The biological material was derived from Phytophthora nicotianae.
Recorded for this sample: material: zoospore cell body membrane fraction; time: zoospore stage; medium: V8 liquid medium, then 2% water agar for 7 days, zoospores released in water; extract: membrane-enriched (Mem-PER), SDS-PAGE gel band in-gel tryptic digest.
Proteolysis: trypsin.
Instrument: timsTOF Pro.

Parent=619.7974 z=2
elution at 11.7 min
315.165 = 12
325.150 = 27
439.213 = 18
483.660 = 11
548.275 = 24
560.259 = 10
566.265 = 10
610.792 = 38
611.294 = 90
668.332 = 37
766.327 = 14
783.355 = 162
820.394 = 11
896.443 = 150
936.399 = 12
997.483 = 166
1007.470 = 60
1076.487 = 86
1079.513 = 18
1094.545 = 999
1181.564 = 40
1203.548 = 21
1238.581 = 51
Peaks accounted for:
y3	439.21
y5	668.33
y6	783.36
y7	896.44
y8	997.48
y9	1094.55
y10	1181.56
y6-NH3	766.33
b4-H2O	325.15
precursor-H2O++	610.79
precursor-NH3++	611.29
Candidates, best first:
- GSPTIDQTYEK (confidence 99%)
Mods: none | Molecular formula: C53H83N13O21 | Precursor mass error: -1.9 ppm | Explained intensity: 84% | Bond coverage: 7 of 10 | Neutral mass: 1237.580 Da